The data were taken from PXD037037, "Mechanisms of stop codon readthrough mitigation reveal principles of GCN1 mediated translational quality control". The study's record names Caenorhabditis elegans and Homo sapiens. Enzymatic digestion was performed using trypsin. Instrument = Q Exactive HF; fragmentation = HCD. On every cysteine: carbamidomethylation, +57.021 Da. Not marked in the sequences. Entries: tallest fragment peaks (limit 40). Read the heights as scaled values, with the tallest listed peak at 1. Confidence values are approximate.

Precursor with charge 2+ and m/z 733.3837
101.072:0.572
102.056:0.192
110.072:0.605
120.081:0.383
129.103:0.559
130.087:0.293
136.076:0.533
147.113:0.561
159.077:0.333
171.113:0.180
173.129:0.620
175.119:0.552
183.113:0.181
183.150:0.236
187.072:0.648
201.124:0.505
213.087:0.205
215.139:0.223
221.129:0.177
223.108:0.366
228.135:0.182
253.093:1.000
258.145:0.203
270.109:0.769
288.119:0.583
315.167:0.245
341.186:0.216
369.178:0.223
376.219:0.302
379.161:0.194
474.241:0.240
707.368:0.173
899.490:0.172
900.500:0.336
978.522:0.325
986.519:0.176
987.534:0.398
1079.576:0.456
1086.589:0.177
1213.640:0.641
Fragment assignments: imm. Q 101.072; imm. E 102.056; y(1)-H2O 129.103; y(1)-NH3 130.087; y(1) 147.113; a(2) 159.077; b(2) 187.072; y(2)-NH3 258.145; b(3)-H2O 270.109; b(3) 288.119; b(4)-H2O 369.178; y(3) 376.219; y(5) 707.368; y(8) 978.522; y(9) 1079.576
Assignment: GETVTGTIW(diox)ITQK
Conf.: 0.85
Mods: dioxidation on W9; Calculated monoisotopic mass: 1464.7460 Da; Intensity explained: 41%; Bonds covered: 7 of 12; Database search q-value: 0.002; Source protein: Superoxide dismutase [Cu-Zn] (sod-1, P34697); Position in protein: 33-45